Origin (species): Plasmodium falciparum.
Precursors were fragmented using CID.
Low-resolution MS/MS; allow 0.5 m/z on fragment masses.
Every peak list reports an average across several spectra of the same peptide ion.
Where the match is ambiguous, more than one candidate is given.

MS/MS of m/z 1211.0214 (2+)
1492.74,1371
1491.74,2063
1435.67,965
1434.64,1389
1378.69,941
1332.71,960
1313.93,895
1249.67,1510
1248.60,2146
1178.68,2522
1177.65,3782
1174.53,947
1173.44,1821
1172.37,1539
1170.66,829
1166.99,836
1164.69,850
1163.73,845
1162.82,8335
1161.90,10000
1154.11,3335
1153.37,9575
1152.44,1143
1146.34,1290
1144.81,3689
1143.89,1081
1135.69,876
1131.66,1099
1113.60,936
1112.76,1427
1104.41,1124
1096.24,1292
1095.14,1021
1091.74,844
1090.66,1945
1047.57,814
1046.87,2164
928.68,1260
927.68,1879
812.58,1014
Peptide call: NVSNSS[Phospho]NFGGEASYDNNQIVPK
P(correct): 35%
Not ruled out: NVSNS[Phospho]SNFGGEASYDNNQIVPK 30%; NVS[Phospho]NSSNFGGEASYDNNQIVPK 25%
The fragments leave the site open.
Fragment matches (top candidate):
- 812.58: y7
- 927.68: y8
- 1090.66: y9
- 1177.65: y10
- 1248.60: y11
- 1434.64: y13
- 1491.74: y14
- 1154.11: y21^2+
- 1173.44: b11
- 1161.90: precursor-H3PO4^2+
- 928.68: y8 13C
- 1091.74: y9 13C
- 1174.53: b11 13C
- 1178.68: y10 13C
- 1249.67: y11 13C
- 1435.67: y13 13C
- 1492.74: y14 13C